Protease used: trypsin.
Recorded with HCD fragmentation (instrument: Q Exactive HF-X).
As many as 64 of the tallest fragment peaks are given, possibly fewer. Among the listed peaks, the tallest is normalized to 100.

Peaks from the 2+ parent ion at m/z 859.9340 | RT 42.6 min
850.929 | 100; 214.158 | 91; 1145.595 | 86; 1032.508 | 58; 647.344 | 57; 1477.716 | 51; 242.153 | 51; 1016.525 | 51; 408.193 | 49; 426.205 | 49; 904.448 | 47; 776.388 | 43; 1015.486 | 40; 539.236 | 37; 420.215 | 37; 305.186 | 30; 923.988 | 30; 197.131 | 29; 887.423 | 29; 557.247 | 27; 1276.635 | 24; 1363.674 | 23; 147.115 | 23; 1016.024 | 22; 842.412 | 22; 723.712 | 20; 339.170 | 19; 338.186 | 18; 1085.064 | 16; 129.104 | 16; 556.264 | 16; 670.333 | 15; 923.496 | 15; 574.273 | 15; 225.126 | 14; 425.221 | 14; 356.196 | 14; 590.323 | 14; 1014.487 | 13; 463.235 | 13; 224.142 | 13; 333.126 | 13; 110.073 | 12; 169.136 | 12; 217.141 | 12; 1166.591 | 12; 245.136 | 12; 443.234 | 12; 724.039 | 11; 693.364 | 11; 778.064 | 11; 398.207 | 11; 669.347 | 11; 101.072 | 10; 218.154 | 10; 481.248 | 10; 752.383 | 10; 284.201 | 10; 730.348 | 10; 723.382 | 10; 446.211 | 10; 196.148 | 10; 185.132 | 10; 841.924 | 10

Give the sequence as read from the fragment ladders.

Precursor: m/z 859.9340; charge: 2+; neutral mass: 1717.853 Da.

Stepping through the y ions from the C-terminus, beginning from water plus a proton (19.018):
y1 147.115: +128.097 = K
y2 218.154: +71.039 = A
y3 305.186: +87.032 = S
y4 420.215: +115.029 = D
y6 590.323: +170.108 = a gap (could be A + V, or G + L/I, in either order)
y7 647.344: +57.021 = G
y8 776.388: +129.044 = E
y9 904.448: +128.060 = Q
y10 1032.508: +128.060 = Q
y11 1145.595: +113.087 = L/I
y12 1276.635: +131.040 = M
y13 1363.674: +87.039 = S
y14 1477.716: +114.042 = N
MH+ minus the last y ion: 241.14 = a gap (could be L/I + Q, in either order)

The b-ion series, read from the N-terminus, with a start of 1.007 (one proton):
b2 242.153: +241.146 = a gap (could be L/I + Q, in either order)
b3 356.196: +114.043 = N
b4 443.234: +87.038 = S
b5 574.273: +131.039 = M

What the steps support is <241.146>NSMLQQEG<170.108>DSAK; they leave the rest open. L stands for leucine or isoleucine, which have the same mass.

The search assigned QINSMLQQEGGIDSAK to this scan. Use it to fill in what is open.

QI weighs 241.143, for the gap of 241.146.
GI weighs 170.106, for the gap of 170.108.
Total: 1717.830 Da calculated, 1717.853 Da from the precursor.

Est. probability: 0.99
Peak annotations: y1 at 147.115 | y2 at 218.154 | y3 at 305.186 | y4 at 420.215 | y6 at 590.323 | y7 at 647.344 | y8 at 776.388 | y9 at 904.448 | y10 at 1032.508 | y11 at 1145.595 | y12 at 1276.635 | y13 at 1363.674 | y14 at 1477.716 | b2 at 242.153 | b3 at 356.196 | b4 at 443.234 | b5 at 574.273 | y1-H2O at 129.104 | y9-NH3 at 887.423 | y10-NH3 at 1015.486 | b2-H2O at 224.142 | b2-NH3 at 225.126 | b3-H2O at 338.186 | b3-NH3 at 339.170 | b4-H2O at 425.221 | b4-NH3 at 426.205 | b5-H2O at 556.264 | b5-NH3 at 557.247 | b6-H2O at 669.347 | b6-NH3 at 670.333 | a1 at 101.072 | a2 at 214.158 | prec-H2O++ at 850.929 | internal ML-CO at 217.141 | internal ML at 245.136 | internal NSM at 333.126 | internal INSM at 446.211